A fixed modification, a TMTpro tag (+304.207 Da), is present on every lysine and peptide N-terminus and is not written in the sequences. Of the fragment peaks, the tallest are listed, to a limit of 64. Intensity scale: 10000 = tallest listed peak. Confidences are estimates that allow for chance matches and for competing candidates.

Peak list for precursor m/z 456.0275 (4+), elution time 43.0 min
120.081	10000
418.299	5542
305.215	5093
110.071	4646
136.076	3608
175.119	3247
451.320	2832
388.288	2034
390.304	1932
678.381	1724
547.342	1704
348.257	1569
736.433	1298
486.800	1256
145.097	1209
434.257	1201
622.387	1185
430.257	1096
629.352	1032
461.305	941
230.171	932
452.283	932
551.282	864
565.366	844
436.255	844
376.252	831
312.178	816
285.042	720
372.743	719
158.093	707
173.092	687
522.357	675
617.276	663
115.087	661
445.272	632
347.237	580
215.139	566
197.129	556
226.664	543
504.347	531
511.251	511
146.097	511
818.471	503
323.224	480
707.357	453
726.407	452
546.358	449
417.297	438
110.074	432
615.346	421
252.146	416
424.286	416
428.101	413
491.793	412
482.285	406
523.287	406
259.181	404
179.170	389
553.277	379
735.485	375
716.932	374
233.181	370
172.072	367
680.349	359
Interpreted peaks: imm. H 110.071, imm. F 120.081, y1-NH3 158.093, int(GN) 172.072, y1 175.119, cleaved tag 305.215, y2 312.178, y3++ 372.743, a1 390.304, b1 418.299, y4++ 430.257, y5++ 486.800, b2 565.366, b3 622.387, b4 736.433
Ranked matches: {"LFGNILDKHR": 0.99}
PTMs: only the fixed ones | Formula: C71[13C]14H139N19[15N]4O20 | Precursor error: -6.0 ppm | Intensity explained: 50% | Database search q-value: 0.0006 | From protein: DNA (cytosine-5)-methyltransferase 1 (DNMT1, P26358) | Measured neutral mass: 1820.081 Da

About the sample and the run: Organism of origin: Homo sapiens. Experimental condition: strain: LNCaP; material: nuclear lysate. The peptides result from digestion with trypsin. How were the spectra acquired? On Orbitrap Exploris 480, using HCD.